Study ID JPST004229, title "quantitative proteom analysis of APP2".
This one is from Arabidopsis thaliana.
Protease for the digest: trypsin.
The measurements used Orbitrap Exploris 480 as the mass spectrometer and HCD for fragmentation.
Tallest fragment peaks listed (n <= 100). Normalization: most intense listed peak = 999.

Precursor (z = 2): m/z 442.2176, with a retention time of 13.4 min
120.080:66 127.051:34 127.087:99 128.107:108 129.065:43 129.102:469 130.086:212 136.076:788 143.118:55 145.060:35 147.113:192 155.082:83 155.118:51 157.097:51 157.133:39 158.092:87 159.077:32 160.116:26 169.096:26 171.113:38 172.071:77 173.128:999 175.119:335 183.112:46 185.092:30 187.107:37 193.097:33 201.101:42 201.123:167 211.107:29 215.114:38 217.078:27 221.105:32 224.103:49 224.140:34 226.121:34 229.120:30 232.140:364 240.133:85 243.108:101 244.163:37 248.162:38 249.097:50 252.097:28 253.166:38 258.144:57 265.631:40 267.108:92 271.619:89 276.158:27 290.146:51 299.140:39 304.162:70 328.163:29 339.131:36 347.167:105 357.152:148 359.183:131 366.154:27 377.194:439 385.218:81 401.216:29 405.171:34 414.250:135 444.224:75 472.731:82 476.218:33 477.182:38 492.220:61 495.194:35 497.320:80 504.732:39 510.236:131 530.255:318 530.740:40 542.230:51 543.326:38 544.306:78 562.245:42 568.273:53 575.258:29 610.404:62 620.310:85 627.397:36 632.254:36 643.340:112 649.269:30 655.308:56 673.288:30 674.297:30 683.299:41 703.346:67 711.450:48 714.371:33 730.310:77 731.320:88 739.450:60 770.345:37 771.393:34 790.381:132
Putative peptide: LDLHDDR
Confidence: fairly confident, 90%
Competing matches: none
Modified residues: none
Calculated mass: 882.4195 Da
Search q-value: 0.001
Stretches of unproven order: none
What each peak is: y1 = 175.119, y2 = 290.146, y3 = 405.171, y4 = 542.230, y4(2+) = 271.619, y5 = 655.308, y5(2+) = 328.163, y6 = 770.345, b2 = 229.120, b4(2+) = 240.133, y1-NH3 = 158.092, b2-H2O = 211.107, a2 = 201.123